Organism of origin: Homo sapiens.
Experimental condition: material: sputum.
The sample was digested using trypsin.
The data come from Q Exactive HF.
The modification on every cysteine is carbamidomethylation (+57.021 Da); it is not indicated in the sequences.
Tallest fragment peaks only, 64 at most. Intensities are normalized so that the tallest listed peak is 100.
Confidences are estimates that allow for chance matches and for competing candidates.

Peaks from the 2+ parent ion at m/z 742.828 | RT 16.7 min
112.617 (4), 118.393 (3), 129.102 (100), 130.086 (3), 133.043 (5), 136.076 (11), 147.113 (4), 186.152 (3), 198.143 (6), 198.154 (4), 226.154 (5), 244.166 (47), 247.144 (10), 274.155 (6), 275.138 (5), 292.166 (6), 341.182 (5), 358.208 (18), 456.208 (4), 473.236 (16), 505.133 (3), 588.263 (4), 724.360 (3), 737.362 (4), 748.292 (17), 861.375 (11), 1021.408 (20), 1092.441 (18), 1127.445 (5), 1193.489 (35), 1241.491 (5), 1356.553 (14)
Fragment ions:
y1-H2O	129.102
y1-NH3	130.086
C(cam) immonium	133.043
Y immonium	136.076
y1	147.113
y2-H2O	226.154
y2	244.166
b2-H2O	274.155
b2-NH3	275.138
b2	292.166
y3-NH3	341.182
y3	358.208
y4-NH3	456.208
y4	473.236
int. CDDN	505.133
y5	588.263
b6	737.362
y6	748.292
y7	861.375
y8	1021.408
y9	1092.441
b9	1127.445
y10	1193.489
b10	1241.491
y11	1356.553
Top hit: KYTACLCDDNPK
Estimated confidence: almost certain
Modified residues: only the fixed ones; Theoretical neutral mass: 1483.6436 Da; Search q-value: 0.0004; From protein: Prolactin-inducible protein (PIP, P12273); Protein positions: 85-96; Precursor neutral mass: 1483.641 Da; Cleavage: one end was not made by the enzyme